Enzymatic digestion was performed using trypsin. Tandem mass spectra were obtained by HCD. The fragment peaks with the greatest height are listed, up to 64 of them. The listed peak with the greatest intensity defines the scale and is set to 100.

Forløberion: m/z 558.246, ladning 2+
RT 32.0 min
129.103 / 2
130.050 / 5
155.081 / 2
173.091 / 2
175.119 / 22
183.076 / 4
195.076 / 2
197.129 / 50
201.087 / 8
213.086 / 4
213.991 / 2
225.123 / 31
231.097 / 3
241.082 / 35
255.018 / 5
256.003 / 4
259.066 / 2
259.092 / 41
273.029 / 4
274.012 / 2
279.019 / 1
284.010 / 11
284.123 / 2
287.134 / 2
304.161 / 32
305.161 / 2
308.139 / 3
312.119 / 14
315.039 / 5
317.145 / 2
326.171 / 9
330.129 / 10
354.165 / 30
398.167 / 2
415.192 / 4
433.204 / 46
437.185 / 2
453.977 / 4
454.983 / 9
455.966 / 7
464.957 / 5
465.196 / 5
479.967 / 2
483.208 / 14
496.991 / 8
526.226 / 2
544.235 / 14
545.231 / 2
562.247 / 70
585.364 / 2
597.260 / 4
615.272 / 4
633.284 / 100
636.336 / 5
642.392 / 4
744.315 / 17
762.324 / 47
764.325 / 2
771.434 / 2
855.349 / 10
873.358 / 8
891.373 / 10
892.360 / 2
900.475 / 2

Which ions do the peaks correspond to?
175.119 = y1 +R, 304.161 = y2 +E, 433.204 = y3 +E, 562.247 = y4 +E, 633.284 = y5 +A, 317.145 = y5++, 762.324 = y6 +E, 891.373 = y7 +E, 225.123 = b2 +(pyro)-QL, 354.165 = b3 +E, 483.208 = b4 +E, 287.134 = y2-NH3, 415.192 = y3-H2O, 544.235 = y4-H2O, 615.272 = y5-H2O, 308.139 = y5-H2O++, 744.315 = y6-H2O, 873.358 = y7-H2O, 437.185 = y7-H2O++, 465.196 = b4-H2O, 197.129 = a2, 326.171 = a3, 173.091 = internal EA-CO, 183.076 = internal EA-H2O, 201.087 = internal EA, 231.097 = internal EE-CO, 241.082 = internal EE-H2O, 259.092 = internal EE, 312.119 = internal EEA-H2O, 330.129 = internal EEA

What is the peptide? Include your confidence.
1. (pyro)-QLEEAEEER (99%)

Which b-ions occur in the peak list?
b2, b3 and b4.

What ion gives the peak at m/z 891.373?
The m/z 891.373 peak is y7, meaning the last 7 residues (EEAEEER), charge 1+.